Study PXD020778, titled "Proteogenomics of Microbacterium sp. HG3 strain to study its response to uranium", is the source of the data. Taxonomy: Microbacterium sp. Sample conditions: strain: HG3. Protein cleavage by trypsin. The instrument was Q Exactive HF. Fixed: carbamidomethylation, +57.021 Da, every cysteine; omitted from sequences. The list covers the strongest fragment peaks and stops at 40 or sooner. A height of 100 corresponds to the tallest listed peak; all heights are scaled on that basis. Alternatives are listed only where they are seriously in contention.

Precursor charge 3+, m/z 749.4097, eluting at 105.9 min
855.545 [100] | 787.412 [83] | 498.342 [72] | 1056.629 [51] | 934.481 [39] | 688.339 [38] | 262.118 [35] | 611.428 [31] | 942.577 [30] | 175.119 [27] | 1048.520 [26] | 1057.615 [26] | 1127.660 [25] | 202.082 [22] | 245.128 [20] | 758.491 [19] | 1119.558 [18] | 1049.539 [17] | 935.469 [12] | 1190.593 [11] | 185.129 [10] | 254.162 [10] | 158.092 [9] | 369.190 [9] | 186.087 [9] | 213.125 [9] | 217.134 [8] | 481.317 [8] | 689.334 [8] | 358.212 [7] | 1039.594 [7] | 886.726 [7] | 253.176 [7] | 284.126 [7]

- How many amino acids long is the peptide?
  The peptide is 20 residues long.

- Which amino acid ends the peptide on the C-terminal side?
  That is arginine (R).

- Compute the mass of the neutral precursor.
  2245.207 Da, from (m/z − 1.00728) × 3.

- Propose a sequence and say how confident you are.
  RPDATFVFNAANSPFLPLLR (prob. 99%)

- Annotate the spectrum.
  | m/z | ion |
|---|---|
| 175.119 | y1 |
| 498.342 | y4 |
| 611.428 | y5 |
| 758.491 | y6 |
| 855.545 | y7 |
| 942.577 | y8 |
| 1056.629 | y9 |
| 1127.660 | y10 |
| 254.162 | b2 |
| 369.190 | b3 |
| 688.339 | b6 |
| 787.412 | b7 |
| 934.481 | b8 |
| 1048.520 | b9 |
| 1119.558 | b10 |
| 1190.593 | b11 |
| 158.092 | y1-NH3 |
| 481.317 | y4-NH3 |
| 1039.594 | y9-NH3 |
| 186.087 | int NA |
| 202.082 | int NS |
| 217.134 | int PF-CO |
| 245.128 | int PF |
| 262.118 | int FN |
| 284.126 | int PDA |
| 358.212 | int PFL |

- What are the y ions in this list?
  y1, y4, y5, y6, y7, y8, y9 and y10.